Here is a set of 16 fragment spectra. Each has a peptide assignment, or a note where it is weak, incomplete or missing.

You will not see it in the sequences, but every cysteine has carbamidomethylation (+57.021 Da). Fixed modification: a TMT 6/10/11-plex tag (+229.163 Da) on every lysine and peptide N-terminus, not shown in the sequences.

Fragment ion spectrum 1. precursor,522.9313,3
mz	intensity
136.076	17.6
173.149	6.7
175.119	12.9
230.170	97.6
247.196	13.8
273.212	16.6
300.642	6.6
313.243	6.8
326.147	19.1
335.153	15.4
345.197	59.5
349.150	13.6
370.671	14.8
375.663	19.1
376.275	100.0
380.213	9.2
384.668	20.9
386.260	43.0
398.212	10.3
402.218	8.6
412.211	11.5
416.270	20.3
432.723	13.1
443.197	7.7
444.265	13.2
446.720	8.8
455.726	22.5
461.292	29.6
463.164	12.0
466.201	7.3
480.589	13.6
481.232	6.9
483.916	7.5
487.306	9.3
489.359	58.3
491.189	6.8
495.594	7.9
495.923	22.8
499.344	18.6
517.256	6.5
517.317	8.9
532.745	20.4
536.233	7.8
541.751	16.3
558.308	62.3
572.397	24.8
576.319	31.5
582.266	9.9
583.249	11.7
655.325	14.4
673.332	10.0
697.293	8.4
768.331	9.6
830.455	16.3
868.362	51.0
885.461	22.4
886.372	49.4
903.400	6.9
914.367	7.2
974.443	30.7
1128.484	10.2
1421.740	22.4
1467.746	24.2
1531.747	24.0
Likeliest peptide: DVDNAYM[+15.9949]IK with an aluminium ion in place of three protons (+23.958 Da) (unlocalised)
Posterior probability: 90%
Interpreted peaks:
136.076 → imm. Y
230.170 → whole tag
345.197 → b1
349.150 → internal-NAY
376.275 → y1
416.270 → a2
444.265 → b2
489.359 → y2
517.256 → parent-17(3+)
572.397 → y3-64
583.249 → b3
697.293 → b4
768.331 → b5
914.367 → b6-17

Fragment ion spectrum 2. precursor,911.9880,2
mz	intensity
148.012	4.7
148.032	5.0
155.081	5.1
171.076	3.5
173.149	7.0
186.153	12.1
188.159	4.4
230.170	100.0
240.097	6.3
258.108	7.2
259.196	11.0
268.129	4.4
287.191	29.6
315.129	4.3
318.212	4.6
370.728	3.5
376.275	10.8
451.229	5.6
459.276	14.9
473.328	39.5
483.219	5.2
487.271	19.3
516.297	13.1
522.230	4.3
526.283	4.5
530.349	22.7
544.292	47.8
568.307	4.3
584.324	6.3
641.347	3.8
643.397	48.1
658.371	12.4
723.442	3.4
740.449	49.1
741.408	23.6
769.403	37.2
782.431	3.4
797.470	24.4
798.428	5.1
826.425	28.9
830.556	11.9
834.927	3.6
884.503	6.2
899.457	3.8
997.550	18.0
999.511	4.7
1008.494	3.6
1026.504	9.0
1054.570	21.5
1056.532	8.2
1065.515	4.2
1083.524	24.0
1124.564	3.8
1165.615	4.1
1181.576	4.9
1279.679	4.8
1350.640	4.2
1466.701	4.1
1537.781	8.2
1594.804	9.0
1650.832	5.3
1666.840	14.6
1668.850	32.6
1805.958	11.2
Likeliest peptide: GP[+15.9949]SGPQGP[+15.9949]SGPP[+15.9949]GPK
Posterior probability: 75%
Competing matches: something else - 25%
Interpreted peaks:
155.081 → internal-GP
171.076 → internal-GP[+15.9949]
230.170 → whole tag
240.097 → internal-P[+15.9949]SG-18
258.108 → internal-P[+15.9949]SG
259.196 → a1
268.129 → internal-GPP[+15.9949]
287.191 → b1
315.129 → internal-GP[+15.9949]SG
376.275 → y1
459.276 → a3
473.328 → y2
483.219 → internal-P[+15.9949]SGPQ
487.271 → b3
516.297 → a4
526.283 → b4-18
530.349 → y3
544.292 → b4
641.347 → b5
643.397 → y4
740.449 → y5
741.408 → a6
769.403 → b6
797.470 → y6
798.428 → a7
826.425 → b7
884.503 → y7
997.550 → y8
1008.494 → b9-18
1026.504 → b9
1054.570 → y9
1065.515 → b10-18
1083.524 → b10
1279.679 → y11
1350.640 → b13

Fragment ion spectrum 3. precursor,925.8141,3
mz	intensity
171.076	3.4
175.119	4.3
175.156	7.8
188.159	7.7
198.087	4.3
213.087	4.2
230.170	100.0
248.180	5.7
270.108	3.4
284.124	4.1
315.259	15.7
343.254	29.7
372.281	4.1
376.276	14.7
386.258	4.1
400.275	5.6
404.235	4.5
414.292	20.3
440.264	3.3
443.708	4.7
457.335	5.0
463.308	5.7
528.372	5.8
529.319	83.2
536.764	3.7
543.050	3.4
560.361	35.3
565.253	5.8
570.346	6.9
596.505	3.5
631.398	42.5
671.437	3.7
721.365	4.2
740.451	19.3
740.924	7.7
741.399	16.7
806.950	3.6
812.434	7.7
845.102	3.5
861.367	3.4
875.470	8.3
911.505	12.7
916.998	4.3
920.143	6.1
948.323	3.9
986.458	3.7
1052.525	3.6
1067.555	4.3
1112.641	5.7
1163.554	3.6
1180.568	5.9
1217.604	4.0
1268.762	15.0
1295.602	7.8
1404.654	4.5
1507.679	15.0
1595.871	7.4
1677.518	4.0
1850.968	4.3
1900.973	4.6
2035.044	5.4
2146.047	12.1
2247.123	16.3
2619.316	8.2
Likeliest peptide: IADPDAVKPDDW[+3.9949]DEDAPSK
Posterior probability: 90%
Interpreted peaks:
213.087 → internal-DP
230.170 → whole tag
284.124 → internal-ADP
315.259 → a1
343.254 → b1
376.276 → y1
414.292 → b2
457.335 → internal-VK
463.308 → y2
528.372 → internal-AVK
529.319 → b3
560.361 → y3
570.346 → internal-KPD
631.398 → y4
740.451 → internal-PDAVK
740.924 → b10(2+)
741.399 → b5
812.434 → b6
875.470 → y6
911.505 → b7
920.143 → parent-17(3+)
1180.568 → y8
1268.762 → b8
1295.602 → y9
1507.679 → y11
1595.871 → b11
1900.973 → b13
2035.044 → y14
2247.123 → y16

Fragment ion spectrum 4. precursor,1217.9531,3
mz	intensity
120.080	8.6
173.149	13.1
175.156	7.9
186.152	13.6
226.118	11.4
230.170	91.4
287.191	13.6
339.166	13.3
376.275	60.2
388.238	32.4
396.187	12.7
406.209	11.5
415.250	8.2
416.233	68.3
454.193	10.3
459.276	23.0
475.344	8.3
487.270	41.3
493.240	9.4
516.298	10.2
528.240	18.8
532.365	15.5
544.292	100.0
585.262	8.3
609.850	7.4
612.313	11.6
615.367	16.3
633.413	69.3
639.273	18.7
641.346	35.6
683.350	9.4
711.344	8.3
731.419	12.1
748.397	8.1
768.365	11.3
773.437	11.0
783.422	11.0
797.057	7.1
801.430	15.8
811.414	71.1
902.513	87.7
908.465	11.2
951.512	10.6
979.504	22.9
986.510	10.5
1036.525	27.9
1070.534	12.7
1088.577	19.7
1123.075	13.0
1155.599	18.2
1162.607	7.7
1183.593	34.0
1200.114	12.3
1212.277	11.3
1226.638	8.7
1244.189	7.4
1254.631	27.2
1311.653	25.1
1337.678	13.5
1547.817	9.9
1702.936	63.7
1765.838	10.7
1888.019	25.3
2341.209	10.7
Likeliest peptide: GEAGPP[+15.9949]GPAGFAGP[+15.9949]P[+15.9949]GADGQP[+15.9949]GAKGEPGDTGVK
Posterior probability: 55%
Competing matches: GEAGPP[+15.9949]GPAGFAGPP[+15.9949]GADGQP[+15.9949]GAKGEP[+15.9949]GDTGVK - 20%; something else - 25%
The doubt is over which residue is modified.
Interpreted peaks (best match):
120.080 → imm. F
226.118 → internal-AGP
230.170 → whole tag
287.191 → b1
339.166 → internal-AGPP[+15.9949]
376.275 → y1
388.238 → a2
396.187 → internal-P[+15.9949]GPAG
416.233 → b2
459.276 → a3
475.344 → y2
487.270 → b3
493.240 → internal-PP[+15.9949]GPAG
516.298 → a4
532.365 → y3
544.292 → b4
615.367 → internal-AKGE
633.413 → y4
641.346 → b5
731.419 → y5-17
783.422 → a7
811.414 → b7
902.513 → y7
908.465 → b8
951.512 → a9
979.504 → b9
1036.525 → b10
1088.577 → y9
1155.599 → a11
1183.593 → b11
1212.277 → parent-17(3+)
1226.638 → a12
1254.631 → b12
1311.653 → b13
2341.209 → y20

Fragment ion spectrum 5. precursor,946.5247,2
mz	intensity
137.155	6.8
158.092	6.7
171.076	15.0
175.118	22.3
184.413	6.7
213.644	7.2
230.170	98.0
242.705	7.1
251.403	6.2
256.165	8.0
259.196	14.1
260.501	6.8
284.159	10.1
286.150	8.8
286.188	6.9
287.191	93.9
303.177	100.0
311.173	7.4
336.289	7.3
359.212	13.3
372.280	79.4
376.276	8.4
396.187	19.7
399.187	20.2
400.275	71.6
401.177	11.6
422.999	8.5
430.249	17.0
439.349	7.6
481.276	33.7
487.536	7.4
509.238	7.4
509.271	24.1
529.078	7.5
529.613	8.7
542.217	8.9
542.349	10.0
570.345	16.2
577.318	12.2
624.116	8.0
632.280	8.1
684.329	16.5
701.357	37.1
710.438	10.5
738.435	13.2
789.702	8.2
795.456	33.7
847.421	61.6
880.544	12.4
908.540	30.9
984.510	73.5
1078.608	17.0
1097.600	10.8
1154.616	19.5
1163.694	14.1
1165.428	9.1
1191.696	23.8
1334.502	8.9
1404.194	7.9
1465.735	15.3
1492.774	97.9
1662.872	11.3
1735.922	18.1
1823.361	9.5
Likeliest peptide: GLP[+15.9949]GPAGLP[+15.9949]GIP[+15.9949]GIDGAR
Posterior probability: 75%
Competing matches: something else - 25%
Interpreted peaks:
158.092 → y1-17
171.076 → internal-P[+15.9949]G
175.118 → y1
230.170 → whole tag
259.196 → a1
284.159 → internal-LP[+15.9949]G
286.150 → y3-17
287.191 → b1
303.177 → y3
372.280 → a2
396.187 → internal-P[+15.9949]GPAG
399.187 → internal-P[+15.9949]GID
400.275 → b2
401.177 → y4-17
509.271 → internal-P[+15.9949]GPAGL
542.349 → a4
570.345 → b4
684.329 → y7-17
701.357 → y7
710.438 → a6
738.435 → b6
795.456 → b7
880.544 → a8
908.540 → b8
984.510 → y10
1078.608 → b10
1097.600 → y11
1154.616 → y12
1163.694 → a11
1191.696 → b11
1492.774 → y16

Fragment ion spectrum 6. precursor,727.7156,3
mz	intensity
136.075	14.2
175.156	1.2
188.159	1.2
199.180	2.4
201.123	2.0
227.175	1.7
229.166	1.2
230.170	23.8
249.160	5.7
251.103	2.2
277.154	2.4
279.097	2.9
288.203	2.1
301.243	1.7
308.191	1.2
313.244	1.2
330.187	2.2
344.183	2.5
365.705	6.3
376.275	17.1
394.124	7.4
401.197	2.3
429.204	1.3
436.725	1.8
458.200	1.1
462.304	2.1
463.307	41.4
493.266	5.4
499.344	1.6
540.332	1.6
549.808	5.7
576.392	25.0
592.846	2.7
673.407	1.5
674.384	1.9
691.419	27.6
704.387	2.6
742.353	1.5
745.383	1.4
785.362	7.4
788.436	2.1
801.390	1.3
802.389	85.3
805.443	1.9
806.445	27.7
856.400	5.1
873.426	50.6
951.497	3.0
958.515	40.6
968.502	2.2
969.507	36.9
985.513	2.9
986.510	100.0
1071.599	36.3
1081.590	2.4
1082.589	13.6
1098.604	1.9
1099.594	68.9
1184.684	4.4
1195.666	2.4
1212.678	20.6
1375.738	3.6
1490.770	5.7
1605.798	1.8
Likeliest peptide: DN[+0.9840]GM[+15.9949]HALIIYDDLSK selected as M+1
Posterior probability: 90%
Interpreted peaks:
136.075 → imm. Y
230.170 → whole tag
376.275 → y1
394.124 → internal-YDD
463.307 → y2
576.392 → y3
673.407 → y4-18
691.419 → y4
788.436 → y5-18
806.445 → y5
951.497 → y6-18
969.507 → y6
1082.589 → y7
1195.666 → y8

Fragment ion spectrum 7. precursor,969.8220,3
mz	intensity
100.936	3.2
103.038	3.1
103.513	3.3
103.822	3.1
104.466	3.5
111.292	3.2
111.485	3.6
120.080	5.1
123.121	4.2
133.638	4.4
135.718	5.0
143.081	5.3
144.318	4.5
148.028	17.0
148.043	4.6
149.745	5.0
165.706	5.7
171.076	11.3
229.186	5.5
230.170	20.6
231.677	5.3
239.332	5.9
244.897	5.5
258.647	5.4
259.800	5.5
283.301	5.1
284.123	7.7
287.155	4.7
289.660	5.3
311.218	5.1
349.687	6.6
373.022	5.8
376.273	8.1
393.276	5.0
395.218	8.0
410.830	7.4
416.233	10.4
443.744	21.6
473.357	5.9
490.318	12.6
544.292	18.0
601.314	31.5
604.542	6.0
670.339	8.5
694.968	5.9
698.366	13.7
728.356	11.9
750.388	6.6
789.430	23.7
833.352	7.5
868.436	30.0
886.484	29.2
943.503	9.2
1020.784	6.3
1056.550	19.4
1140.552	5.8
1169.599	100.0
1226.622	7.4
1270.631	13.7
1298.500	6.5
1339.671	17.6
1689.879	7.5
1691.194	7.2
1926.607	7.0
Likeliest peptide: GEQGPP[+15.9949]GPTGFQGLP[+15.9949]GP[+15.9949]P[+15.9949]GPP[+15.9949]GEGGK
Posterior probability: 75%
Competing matches: something else - 25%
Interpreted peaks:
120.080 → imm. F
143.081 → internal-P[+15.9949]G-28
171.076 → internal-P[+15.9949]G
230.170 → whole tag
284.123 → internal-P[+15.9949]GP[+15.9949]
376.273 → y1
395.218 → y6(2+)
416.233 → b2
443.744 → y7(2+)
490.318 → y3
544.292 → b3
601.314 → b4
670.339 → y12(2+)
698.366 → b5
789.430 → y6
868.436 → b7
886.484 → y7
943.503 → y8
1056.550 → y9
1169.599 → y10
1226.622 → y11
1270.631 → b11
1339.671 → y12

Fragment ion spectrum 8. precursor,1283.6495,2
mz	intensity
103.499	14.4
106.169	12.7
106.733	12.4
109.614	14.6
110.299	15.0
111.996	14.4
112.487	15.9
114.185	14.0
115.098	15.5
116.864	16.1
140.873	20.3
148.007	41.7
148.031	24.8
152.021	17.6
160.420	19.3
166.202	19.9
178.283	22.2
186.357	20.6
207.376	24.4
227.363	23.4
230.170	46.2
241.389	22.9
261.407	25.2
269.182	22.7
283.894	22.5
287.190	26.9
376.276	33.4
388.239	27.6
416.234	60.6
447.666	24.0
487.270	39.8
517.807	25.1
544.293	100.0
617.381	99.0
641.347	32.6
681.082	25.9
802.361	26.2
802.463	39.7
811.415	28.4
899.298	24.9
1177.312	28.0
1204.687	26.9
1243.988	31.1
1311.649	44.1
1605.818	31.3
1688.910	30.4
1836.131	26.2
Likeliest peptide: GEAGPP[+15.9949]GPAGFAGPP[+15.9949]GADGQP[+15.9949]GAK
Posterior probability: 35%
Competing matches: something else - 65%
Interpreted peaks:
230.170 → whole tag
287.190 → b1
376.276 → y1
388.239 → a2
416.234 → b2
487.270 → b3
544.293 → b4
617.381 → y4
641.347 → b5
802.463 → y6
811.415 → b7
1311.649 → b13

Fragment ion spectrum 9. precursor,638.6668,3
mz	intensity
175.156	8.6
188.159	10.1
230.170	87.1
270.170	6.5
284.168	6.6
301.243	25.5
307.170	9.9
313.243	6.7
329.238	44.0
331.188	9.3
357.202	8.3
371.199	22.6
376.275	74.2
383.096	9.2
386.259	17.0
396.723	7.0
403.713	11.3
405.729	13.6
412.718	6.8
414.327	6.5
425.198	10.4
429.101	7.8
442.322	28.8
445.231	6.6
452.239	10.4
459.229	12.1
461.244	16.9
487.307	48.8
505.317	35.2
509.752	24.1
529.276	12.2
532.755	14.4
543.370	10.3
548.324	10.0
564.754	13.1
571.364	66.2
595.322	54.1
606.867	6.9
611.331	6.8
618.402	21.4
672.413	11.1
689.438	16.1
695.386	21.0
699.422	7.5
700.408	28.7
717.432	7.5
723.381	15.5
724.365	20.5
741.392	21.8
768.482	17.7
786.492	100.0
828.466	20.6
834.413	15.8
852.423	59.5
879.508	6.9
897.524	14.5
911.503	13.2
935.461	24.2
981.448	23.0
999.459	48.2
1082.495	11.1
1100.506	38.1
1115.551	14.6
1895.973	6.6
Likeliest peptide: VIEEQM[+15.9949]EPALEK + an aluminium ion in place of three protons (+23.958 Da) (site open)
Posterior probability: 90%
Interpreted peaks:
230.170 → whole tag
301.243 → a1
329.238 → b1
376.275 → y1
414.327 → a2
429.101 → internal-E[+23.9581]QM[+15.9949]
442.322 → b2
487.307 → y2-18
505.317 → y2
543.370 → a3
571.364 → b3
618.402 → y3
672.413 → y4-17
689.438 → y4
724.365 → b4
768.482 → y5-18
786.492 → y5
834.413 → b5-18
852.423 → b5
897.524 → y6-18
935.461 → b6-64
981.448 → b6-18
999.459 → b6

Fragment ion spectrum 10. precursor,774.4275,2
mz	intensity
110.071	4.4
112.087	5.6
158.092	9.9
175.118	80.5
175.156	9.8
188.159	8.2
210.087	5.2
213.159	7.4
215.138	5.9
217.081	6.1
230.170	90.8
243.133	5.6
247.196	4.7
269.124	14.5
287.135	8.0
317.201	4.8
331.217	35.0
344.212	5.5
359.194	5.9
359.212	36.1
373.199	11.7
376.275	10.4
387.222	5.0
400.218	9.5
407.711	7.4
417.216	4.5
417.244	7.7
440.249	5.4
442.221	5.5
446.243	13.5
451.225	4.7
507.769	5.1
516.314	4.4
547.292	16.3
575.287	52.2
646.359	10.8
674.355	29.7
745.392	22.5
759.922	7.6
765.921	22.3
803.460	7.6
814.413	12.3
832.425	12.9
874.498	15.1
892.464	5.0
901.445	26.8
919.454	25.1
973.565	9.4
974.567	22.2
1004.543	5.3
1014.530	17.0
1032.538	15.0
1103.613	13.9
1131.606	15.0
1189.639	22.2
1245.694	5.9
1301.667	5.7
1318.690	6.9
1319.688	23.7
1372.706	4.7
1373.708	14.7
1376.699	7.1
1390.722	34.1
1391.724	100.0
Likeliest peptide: ESEVASSLVLER
Posterior probability: 99%
Interpreted peaks:
112.087 → imm. R-17
158.092 → y1-17
175.118 → y1
213.159 → internal-LV
215.138 → internal-LE-28
217.081 → internal-SE
230.170 → whole tag
243.133 → internal-LE
287.135 → y2-17
331.217 → a1
359.194 → internal-ASSL
359.212 → b1
387.222 → internal-SSLV
400.218 → y3-17
417.244 → y3
446.243 → b2
516.314 → y4
547.292 → a3
575.287 → b3
646.359 → a4
674.355 → b4
745.392 → b5
803.460 → y7
814.413 → b6-18
832.425 → b6
874.498 → y8
901.445 → b7-18
919.454 → b7
973.565 → y9
1004.543 → a8
1014.530 → b8-18
1032.538 → b8
1103.613 → a9
1131.606 → b9
1189.639 → y11

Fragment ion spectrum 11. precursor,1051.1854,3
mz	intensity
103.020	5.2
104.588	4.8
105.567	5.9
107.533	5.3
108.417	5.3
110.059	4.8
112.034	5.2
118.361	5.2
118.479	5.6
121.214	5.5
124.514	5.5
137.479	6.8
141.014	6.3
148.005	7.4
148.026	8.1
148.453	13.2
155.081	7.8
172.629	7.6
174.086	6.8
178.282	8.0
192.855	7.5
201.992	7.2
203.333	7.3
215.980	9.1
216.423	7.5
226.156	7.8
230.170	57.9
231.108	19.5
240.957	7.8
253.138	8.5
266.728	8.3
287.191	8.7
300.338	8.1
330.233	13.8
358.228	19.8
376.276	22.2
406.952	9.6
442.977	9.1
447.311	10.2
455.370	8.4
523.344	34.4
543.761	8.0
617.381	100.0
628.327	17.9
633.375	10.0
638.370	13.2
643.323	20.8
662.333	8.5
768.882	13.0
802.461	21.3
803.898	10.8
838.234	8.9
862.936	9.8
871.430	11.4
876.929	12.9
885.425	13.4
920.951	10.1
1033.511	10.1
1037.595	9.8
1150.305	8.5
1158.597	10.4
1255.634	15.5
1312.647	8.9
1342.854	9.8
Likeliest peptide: GAP[+15.9949]GDRGEAGPP[+15.9949]GP[+15.9949]AGFAGPP[+15.9949]GADGQP[+15.9949]GAK
Posterior probability: 20%
Competing matches: GAP[+15.9949]GDRGEAGPP[+15.9949]GPAGFAGP[+15.9949]P[+15.9949]GADGQP[+15.9949]GAK - 10%; GAP[+15.9949]GDRGEAGP[+15.9949]P[+15.9949]GPAGFAGPP[+15.9949]GADGQP[+15.9949]GAK - 5%; something else - 65%
The doubt is over which residue is modified.
Interpreted peaks (best match):
230.170 → whole tag
287.191 → b1
330.233 → a2
358.228 → b2
376.276 → y1
447.311 → y2
617.381 → y4
628.327 → y11(2+)
643.323 → b5
662.333 → b12(2+)
802.461 → y6
1158.597 → y10
1255.634 → y11

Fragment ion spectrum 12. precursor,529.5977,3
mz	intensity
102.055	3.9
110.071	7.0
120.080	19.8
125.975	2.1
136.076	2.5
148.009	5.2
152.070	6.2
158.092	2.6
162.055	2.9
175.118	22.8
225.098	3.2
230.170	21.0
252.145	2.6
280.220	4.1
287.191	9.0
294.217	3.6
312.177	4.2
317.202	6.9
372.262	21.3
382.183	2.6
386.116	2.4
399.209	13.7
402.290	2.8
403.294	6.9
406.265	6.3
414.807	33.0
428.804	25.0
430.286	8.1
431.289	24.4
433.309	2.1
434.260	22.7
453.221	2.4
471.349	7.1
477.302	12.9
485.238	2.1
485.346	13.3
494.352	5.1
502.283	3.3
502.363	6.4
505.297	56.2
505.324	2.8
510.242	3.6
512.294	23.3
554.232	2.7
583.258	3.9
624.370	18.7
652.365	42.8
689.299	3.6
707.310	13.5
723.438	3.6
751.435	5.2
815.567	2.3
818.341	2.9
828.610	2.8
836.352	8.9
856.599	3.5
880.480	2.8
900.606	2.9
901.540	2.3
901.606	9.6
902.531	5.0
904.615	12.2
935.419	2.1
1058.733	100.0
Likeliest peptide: none found

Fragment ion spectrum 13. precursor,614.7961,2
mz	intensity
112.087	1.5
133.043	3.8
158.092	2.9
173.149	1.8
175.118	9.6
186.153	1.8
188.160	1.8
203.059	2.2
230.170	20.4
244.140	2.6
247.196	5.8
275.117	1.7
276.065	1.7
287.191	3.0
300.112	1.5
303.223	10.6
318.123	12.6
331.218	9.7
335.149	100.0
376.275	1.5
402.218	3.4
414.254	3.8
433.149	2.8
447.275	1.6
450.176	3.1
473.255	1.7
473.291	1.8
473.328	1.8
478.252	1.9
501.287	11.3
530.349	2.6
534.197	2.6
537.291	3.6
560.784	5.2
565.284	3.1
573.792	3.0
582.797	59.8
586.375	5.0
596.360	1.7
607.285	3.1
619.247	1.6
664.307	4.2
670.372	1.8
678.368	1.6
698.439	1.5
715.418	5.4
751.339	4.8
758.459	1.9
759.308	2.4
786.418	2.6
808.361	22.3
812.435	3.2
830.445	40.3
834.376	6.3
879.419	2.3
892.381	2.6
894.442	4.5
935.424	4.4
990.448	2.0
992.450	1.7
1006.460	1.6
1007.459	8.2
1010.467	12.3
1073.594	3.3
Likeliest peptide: TM[+15.9949]SITDCR
Posterior probability: 99%
Interpreted peaks:
112.087 → imm. R-17
133.043 → imm. C(cam)
158.092 → y1-17
175.118 → y1
230.170 → whole tag
303.223 → a1
318.123 → y2-17
331.218 → b1
335.149 → y2
414.254 → b2-64
433.149 → y3-17
450.176 → y3
478.252 → b2
501.287 → b3-64
534.197 → y4-17
537.291 → a3
565.284 → b3
582.797 → parent-64(2+)
664.307 → y5
678.368 → b4
715.418 → b5-64
751.339 → y6
830.445 → b6-64
834.376 → y7-64
894.442 → b6

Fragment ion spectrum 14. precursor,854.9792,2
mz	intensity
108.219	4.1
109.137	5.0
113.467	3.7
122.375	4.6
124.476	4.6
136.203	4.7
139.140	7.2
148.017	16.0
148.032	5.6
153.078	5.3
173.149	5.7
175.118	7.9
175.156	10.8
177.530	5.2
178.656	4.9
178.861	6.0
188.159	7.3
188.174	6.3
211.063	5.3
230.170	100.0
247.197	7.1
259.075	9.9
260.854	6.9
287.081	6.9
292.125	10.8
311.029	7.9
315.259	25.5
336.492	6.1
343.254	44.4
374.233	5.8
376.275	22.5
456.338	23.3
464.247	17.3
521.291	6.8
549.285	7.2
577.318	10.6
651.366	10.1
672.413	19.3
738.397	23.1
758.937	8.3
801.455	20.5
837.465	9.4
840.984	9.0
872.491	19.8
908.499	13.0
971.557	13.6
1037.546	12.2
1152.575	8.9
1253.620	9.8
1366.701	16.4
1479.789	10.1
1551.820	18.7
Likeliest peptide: ILTDEAVSGW[+31.9898]K
Posterior probability: 90%
Interpreted peaks:
230.170 → whole tag
315.259 → a1
343.254 → b1
376.275 → y1
456.338 → b2
577.318 → y2-17
651.366 → y3
672.413 → b4
738.397 → y4
801.455 → b5
837.465 → y5
872.491 → b6
908.499 → y6
971.557 → b7
1037.546 → y7
1152.575 → y8
1253.620 → y9
1366.701 → y10

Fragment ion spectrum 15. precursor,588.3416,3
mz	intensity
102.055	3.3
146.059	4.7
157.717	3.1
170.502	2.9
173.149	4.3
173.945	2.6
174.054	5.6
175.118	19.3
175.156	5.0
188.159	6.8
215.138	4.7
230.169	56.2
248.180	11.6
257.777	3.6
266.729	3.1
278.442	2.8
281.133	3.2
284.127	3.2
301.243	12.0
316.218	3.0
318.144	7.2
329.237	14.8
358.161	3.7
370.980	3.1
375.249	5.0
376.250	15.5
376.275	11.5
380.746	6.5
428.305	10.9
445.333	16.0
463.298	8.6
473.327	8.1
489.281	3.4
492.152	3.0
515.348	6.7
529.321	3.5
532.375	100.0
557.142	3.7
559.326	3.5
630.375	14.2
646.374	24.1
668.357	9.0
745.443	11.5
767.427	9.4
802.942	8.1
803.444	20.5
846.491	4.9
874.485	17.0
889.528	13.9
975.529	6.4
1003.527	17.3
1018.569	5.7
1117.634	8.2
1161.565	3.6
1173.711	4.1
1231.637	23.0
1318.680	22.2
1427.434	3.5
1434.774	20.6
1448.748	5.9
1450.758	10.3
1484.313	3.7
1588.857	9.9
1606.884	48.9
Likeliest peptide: VVW[+31.9898]VEEIDKR
Posterior probability: 45%
Competing matches: VVW[+31.9898]VEELDKR - 45%
The sequence fits with Ile and with Leu.
Interpreted peaks (best match):
102.055 → imm. E
175.118 → y1
230.169 → whole tag
301.243 → a1
318.144 → internal-VW[+31.9898]
329.237 → b1
358.161 → internal-VEE
380.746 → y4(2+)
428.305 → b2
515.348 → y2-17
532.375 → y2
559.326 → y7(2+)
630.375 → y3-17
646.374 → b3
668.357 → y8(2+)
745.443 → b4
846.491 → a5
874.485 → b5
889.528 → y5
975.529 → a6
1003.527 → b6
1018.569 → y6
1117.634 → y7
1231.637 → b8
1318.680 → y8-17
1434.774 → y9

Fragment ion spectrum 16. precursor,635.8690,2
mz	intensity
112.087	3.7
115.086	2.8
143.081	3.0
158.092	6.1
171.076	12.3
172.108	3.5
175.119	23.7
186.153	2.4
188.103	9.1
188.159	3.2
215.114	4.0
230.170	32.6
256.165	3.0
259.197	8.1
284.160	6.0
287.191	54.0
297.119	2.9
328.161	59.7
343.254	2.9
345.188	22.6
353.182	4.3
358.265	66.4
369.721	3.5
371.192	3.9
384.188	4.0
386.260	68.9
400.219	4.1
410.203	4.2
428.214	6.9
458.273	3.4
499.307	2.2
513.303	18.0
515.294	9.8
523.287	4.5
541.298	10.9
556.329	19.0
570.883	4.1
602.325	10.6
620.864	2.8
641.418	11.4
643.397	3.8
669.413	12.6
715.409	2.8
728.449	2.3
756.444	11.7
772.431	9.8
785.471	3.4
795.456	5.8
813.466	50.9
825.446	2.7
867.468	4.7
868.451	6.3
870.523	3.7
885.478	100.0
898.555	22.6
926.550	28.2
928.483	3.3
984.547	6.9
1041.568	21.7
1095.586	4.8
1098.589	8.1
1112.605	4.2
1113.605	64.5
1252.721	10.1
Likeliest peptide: GVP[+15.9949]GLSGLP[+15.9949]GR
Posterior probability: 75%
Competing matches: something else - 25%
Interpreted peaks:
112.087 → imm. R-17
143.081 → internal-P[+15.9949]G-28
158.092 → y1-17
171.076 → internal-P[+15.9949]G
175.119 → y1
215.114 → y2-17
230.170 → whole tag
259.197 → a1
284.160 → internal-P[+15.9949]GL
287.191 → b1
328.161 → y3-17
345.188 → y3
358.265 → a2
371.192 → internal-P[+15.9949]GLS
386.260 → b2
428.214 → internal-P[+15.9949]GLSG
458.273 → y4
499.307 → b3
515.294 → y5
541.298 → internal-P[+15.9949]GLSGL
556.329 → b4
602.325 → y6
641.418 → a5
669.413 → b5
715.409 → y7
728.449 → a6
756.444 → b6
772.431 → y8
785.471 → a7
795.456 → b7-18
813.466 → b7
867.468 → y9-18
868.451 → y9-17
885.478 → y9
898.555 → a8
926.550 → b8
984.547 → y10

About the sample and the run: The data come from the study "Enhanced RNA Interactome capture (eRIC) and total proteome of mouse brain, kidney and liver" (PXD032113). Sample source (organism): Mus musculus. Organ cryosections UV-crosslinked (254 nm) or not, lysed, poly(A) RNPs captured on LNA2.T beads and RNase-eluted; SP3 digestion, TMT10plex labelling, high-pH fractionation; nano-LC C18 on Orbitrap Fusion Lumos, positive DDA. The proteins underwent trypsin digestion. Tandem mass spectra were obtained on Orbitrap Fusion Lumos.